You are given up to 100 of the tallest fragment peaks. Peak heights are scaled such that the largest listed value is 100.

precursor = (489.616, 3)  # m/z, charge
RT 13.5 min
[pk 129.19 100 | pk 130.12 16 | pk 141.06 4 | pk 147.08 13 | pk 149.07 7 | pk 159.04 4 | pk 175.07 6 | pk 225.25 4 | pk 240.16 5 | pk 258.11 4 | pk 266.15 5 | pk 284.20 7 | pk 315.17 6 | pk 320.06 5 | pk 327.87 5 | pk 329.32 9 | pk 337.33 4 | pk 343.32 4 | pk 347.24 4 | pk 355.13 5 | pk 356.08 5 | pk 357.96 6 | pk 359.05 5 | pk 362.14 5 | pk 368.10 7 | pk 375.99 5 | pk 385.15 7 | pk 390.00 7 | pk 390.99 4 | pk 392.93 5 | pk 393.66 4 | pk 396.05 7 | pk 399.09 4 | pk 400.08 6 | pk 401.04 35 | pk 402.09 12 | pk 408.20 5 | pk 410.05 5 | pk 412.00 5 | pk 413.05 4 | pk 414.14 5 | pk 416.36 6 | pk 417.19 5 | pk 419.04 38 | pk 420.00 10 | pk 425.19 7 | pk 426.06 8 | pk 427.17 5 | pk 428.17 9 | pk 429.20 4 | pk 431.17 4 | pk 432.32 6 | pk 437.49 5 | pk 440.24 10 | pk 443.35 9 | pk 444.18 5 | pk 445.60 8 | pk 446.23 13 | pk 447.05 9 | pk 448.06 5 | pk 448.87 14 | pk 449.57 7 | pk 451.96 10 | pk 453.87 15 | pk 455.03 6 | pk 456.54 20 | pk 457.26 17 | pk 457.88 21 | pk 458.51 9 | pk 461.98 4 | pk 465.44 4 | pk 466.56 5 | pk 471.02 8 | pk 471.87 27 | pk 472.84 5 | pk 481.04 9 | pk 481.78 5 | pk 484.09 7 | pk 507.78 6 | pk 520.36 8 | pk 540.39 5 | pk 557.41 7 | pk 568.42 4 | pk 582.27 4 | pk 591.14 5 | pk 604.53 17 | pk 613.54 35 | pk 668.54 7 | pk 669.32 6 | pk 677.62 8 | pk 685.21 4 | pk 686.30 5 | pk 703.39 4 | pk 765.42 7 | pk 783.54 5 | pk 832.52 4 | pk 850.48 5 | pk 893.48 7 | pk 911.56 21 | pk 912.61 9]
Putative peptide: LKGEKPEKTATHK - 99%
Mods: none; Calculated monoisotopic mass: 1465.8253 Da; Backbone bonds with an ion: 8 of 12; From protein: Triadin (Trdn, E9Q9K5); Location: 175-187; Order not shown by the fragments: G3-E4, P6-K8, T9-A10
Fragment matches:
| m/z | ion |
|---|---|
| 129.19 | y1-H2O |
| 147.08 | y1 |
| 284.20 | y2 |
| 385.15 | y3 |
| 428.17 | b4 |
| 451.96 | y12³⁺ |
| 520.36 | y9²⁺ |
| 557.41 | y5 |
| 604.53 | y11-H2O²⁺ |
| 613.54 | y11²⁺ |
| 677.62 | y12²⁺ |
| 911.56 | y8 |
| 912.61 | y8 isotope |

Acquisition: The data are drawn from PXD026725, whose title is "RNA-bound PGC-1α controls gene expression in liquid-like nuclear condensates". Taxon: Mus musculus. Digestion: trypsin. Expect fragment mass errors of up to 0.5 m/z.